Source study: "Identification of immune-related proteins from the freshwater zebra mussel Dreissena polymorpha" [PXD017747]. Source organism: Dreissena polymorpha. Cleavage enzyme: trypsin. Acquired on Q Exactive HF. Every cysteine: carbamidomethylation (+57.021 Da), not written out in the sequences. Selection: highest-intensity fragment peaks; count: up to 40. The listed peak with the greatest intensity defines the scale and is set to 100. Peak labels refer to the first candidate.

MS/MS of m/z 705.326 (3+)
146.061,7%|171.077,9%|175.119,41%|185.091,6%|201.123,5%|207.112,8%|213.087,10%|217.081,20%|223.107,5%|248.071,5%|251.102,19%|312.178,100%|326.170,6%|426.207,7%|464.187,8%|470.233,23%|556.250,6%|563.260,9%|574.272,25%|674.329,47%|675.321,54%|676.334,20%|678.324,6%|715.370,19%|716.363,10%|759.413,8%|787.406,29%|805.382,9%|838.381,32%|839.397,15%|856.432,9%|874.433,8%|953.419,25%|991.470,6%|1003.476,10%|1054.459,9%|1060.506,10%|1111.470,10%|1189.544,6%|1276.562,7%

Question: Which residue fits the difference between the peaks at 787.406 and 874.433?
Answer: The two peaks differ by 87.027; this matches serine (S), residue mass 87.032.

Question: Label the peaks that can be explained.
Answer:
y1: 175.119
int IS: 201.123
int SE: 217.081
y2: 312.178
int PRN[+0.9840]G: 426.207
b4: 470.233
y9++: 556.250
y4: 574.272
b6: 674.329
y5: 675.321
a7: 759.413
b7: 787.406
y6: 838.381
b8-H2O: 856.432
b8: 874.433
y7: 953.419
b9: 1003.476
y8: 1054.459
b10: 1060.506
y9: 1111.470
b12: 1276.562

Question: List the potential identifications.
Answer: TPRN[+0.9840]GFISEGTDYTFDHR
How sure: good
Other contenders: none in contention